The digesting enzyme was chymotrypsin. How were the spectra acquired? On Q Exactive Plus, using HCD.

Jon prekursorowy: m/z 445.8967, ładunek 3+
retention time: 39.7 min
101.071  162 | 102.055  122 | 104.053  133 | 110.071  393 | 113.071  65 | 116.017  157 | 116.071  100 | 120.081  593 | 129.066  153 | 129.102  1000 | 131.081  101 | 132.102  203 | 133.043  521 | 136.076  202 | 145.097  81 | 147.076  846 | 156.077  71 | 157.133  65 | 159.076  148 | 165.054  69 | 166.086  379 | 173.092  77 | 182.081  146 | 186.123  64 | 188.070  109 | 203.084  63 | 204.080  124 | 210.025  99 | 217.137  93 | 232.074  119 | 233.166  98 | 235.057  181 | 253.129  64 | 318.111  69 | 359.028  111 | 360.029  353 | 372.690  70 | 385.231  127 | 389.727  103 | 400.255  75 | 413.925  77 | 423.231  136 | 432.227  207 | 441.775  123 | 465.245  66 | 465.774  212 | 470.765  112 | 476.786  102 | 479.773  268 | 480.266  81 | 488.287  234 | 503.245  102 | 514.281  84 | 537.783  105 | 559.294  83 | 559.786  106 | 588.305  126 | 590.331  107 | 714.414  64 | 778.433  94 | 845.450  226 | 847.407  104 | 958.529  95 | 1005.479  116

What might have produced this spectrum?
  GTKIKDAMIC(cam)AGA (99%)

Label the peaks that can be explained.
[(147.076, "y2"), (133.043, "imm C(cam)"), (479.773, "b9^2"), (845.450, "b8"), (129.066, "y2-H2O"), (159.076, "b2"), (423.231, "b8^2"), (104.053, "imm M"), (470.765, "b9-H2O^2"), (559.786, "b10^2"), (131.081, "a2"), (958.529, "b9"), (400.255, "b4"), (318.111, "int(DAM)"), (714.414, "b7")]

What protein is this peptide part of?
Chymotrypsinogen A (P00766, Bos taurus), residues 173 to 185.

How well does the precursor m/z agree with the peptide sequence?
Calculated m/z 445.8968 implies an error of -0.3 ppm.

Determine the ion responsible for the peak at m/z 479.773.
It is b9^2 at m/z 479.773: the first 9 residues (GTKIKDAMI), charge 2+.